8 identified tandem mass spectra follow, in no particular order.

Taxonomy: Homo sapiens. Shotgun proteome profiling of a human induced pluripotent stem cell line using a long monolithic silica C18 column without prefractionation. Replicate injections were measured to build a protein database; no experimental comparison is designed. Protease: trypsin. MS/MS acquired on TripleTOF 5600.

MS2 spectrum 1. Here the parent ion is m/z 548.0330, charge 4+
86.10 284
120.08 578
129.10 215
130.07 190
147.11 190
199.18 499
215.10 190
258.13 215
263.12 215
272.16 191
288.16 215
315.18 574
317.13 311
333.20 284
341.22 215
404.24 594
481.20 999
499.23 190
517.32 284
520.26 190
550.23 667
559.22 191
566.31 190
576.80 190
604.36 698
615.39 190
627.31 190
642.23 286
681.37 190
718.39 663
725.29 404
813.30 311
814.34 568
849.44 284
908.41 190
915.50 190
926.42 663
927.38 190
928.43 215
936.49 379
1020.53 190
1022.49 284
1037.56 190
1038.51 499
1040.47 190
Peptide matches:
1. HEDVC[Carbamidomethyl]TALLITAFNSLAWK, good
Peak annotations: y1+ at 147.11, y2+ at 333.20, y3+ at 404.24, y4+ at 517.32, y5+ at 604.36, y6+ at 718.39, y8+ at 936.49, y9+ at 1037.56, b4+ at 481.20, b8+ at 926.42, b9++ at 520.26, b10++ at 576.80, b11++ at 627.31, y1-H2O+ at 129.10, y9-NH3+ at 1020.53, b8-H2O+ at 908.41, internal SLA at 272.16, immonium L/I at 86.10, immonium F at 120.08

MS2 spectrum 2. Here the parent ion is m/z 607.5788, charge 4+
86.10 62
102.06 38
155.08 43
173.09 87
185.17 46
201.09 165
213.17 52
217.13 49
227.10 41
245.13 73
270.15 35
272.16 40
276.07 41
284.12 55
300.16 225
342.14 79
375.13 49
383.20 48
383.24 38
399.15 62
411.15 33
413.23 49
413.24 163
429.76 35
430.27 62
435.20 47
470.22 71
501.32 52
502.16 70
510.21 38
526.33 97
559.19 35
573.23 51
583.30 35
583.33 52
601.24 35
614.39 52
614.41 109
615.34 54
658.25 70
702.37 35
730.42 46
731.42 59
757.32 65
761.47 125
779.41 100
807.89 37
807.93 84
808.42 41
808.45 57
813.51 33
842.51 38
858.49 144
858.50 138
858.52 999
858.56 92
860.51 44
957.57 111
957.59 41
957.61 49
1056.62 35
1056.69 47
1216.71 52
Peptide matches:
1. AEVLISTVGPEDC[Carbamidomethyl]VVPFLTRPK, firm
Peak annotations: y4+ at 501.32, y5+ at 614.39, y6+ at 761.47, y7+ at 858.52, y7++ at 429.76, y8+ at 957.59, y10+ at 1216.71, y13++ at 779.41, y14++ at 807.93, b2+ at 201.09, b3+ at 300.16, b4+ at 413.24, b5+ at 526.33, y3-NH3+ at 383.24, a2+ at 173.09, a3+ at 272.16, internal GP at 155.08, internal PF-CO at 217.13, internal PE at 227.10, internal PF at 245.13, internal GPED at 399.15, internal PEDC[Carbamidomethyl] at 502.16, immonium E at 102.06

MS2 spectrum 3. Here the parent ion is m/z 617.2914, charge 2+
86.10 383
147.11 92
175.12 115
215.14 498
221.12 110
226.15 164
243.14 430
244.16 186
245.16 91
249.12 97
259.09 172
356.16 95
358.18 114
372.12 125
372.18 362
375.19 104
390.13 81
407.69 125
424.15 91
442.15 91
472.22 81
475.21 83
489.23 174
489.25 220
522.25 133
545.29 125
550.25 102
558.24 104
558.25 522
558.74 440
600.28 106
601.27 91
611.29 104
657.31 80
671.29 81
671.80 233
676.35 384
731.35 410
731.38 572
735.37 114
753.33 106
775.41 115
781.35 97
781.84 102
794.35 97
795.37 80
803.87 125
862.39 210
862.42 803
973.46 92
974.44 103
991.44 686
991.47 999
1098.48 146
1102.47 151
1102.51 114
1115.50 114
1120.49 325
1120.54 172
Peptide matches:
1. IEEMLENAER, firm
Peak annotations: y1+ at 175.12, y3+ at 375.19, y4+ at 489.25, y6+ at 731.38, y7+ at 862.42, y8+ at 991.44, y9+ at 1120.49, b2+ at 243.14, b3+ at 372.18, y3-NH3+ at 358.18, y4-NH3+ at 472.22, y5-H2O+ at 600.28, y5-NH3+ at 601.27, y8-H2O+ at 973.46, y8-NH3+ at 974.44, y9-H2O+ at 1102.47, a2+ at 215.14, internal EE at 259.09, internal EEM at 390.13, immonium L/I at 86.10

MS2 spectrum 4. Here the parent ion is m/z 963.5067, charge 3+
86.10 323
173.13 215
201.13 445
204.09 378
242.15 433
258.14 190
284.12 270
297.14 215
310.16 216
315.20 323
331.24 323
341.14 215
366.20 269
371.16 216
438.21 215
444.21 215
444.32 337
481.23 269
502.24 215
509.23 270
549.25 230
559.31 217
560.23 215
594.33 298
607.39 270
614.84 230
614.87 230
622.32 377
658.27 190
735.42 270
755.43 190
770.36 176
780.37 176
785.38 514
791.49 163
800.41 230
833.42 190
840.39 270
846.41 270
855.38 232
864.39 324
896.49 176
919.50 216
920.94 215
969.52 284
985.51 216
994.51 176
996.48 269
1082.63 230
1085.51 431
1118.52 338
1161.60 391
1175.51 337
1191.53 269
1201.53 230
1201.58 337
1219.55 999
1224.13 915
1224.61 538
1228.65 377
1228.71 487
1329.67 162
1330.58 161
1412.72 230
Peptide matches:
1. SLLQPQEDDRVMFTPPDQALYLAIK, good
Peak annotations: y3+ at 331.24, y4+ at 444.32, y5+ at 607.39, y11+ at 1228.71, y21++ at 1224.13, b12+ at 1412.72, b13++ at 780.37, a2+ at 173.13, immonium L/I at 86.10

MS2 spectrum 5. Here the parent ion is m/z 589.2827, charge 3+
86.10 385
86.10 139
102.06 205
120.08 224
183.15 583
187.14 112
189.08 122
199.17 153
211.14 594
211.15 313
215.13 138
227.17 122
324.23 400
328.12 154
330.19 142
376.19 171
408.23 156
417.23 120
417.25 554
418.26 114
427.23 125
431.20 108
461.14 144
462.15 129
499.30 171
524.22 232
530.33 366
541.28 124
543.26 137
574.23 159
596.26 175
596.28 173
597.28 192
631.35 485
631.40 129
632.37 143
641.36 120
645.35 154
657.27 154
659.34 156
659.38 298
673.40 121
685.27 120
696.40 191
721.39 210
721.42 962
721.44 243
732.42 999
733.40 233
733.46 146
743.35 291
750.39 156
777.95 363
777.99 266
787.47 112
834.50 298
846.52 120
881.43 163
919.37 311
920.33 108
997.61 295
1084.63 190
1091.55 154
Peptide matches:
1. TTTSFHNSGNSQTKQK, good
Peak annotations: y5+ at 632.37, y7++ at 417.23, y10+ at 1091.55, b10++ at 524.22, y7-H2O++ at 408.23, immonium F at 120.08

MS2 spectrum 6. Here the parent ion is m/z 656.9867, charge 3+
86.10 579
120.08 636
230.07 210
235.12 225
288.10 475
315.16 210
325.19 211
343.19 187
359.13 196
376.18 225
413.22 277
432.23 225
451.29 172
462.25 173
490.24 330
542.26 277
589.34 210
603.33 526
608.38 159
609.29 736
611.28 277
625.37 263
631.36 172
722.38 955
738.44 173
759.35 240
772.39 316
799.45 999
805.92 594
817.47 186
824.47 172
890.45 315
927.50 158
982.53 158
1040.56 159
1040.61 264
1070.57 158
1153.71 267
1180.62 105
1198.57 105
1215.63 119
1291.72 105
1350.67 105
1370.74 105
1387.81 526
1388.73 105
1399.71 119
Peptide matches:
1. [Acetyl]-MNAPPAFESFLLFEGEK, good
Peak annotations: y5+ at 609.29, y6+ at 722.38, y8+ at 982.53, y14++ at 805.92, b2+ at 288.10, b3+ at 359.13, y3-H2O+ at 315.16, y10-H2O+ at 1180.62, y12-NH3+ at 1399.71, internal PPAF at 413.22, immonium L/I at 86.10

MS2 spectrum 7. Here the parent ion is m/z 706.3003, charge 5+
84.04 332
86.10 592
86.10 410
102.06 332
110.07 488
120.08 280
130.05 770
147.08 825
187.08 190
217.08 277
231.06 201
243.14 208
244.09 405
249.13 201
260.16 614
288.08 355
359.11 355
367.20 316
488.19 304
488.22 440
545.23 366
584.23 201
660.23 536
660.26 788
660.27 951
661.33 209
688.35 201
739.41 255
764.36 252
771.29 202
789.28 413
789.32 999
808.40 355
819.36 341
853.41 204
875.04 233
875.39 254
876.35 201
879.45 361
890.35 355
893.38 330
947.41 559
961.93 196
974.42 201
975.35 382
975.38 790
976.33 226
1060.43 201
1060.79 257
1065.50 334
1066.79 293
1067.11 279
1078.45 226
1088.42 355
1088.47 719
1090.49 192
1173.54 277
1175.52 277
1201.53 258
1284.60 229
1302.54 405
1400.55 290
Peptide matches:
1. TRDDGDEEGLLTHSEEELEHSQDTDADDGALQ, good
Peak annotations: y1+ at 147.08, y2+ at 260.16, b5+ at 545.23, b6+ at 660.26, b7+ at 789.32, b9+ at 975.38, b9++ at 488.19, b10+ at 1088.47, b11+ at 1201.53, b19++ at 1078.45, b23+++ at 875.04, y1-NH3+ at 130.05, y2-NH3+ at 243.14, b7-H2O+ at 771.29, b15-H2O++ at 819.36, a11+ at 1173.54, internal DGA at 244.09, internal DDG at 288.08, immonium E-H2O at 84.04, immonium L/I at 86.10, immonium H at 110.07

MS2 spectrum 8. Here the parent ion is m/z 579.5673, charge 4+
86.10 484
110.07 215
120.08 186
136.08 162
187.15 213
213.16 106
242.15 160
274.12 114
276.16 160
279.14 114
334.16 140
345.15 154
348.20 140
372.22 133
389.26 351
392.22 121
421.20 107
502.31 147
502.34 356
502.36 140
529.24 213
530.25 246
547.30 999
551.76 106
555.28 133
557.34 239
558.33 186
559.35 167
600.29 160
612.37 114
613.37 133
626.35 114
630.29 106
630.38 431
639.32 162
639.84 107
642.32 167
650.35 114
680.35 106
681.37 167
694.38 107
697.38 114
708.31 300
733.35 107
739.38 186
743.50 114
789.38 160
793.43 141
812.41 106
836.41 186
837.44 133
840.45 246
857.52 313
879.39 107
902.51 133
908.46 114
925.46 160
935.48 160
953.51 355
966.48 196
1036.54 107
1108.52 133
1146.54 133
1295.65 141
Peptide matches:
1. LPLHLYDTPGSTYNLQILTR, good
Peak annotations: y3+ at 389.26, y4+ at 502.34, y5+ at 630.38, y7+ at 857.52, b8+ at 953.51, b12+ at 1295.65, y3-NH3+ at 372.22, y5-NH3+ at 613.37, b8-H2O+ at 935.48, b12-H2O++ at 639.32, internal PLH at 348.20, internal HLYD at 529.24, internal PLHLYD at 739.38, immonium H at 110.07, immonium Y at 136.08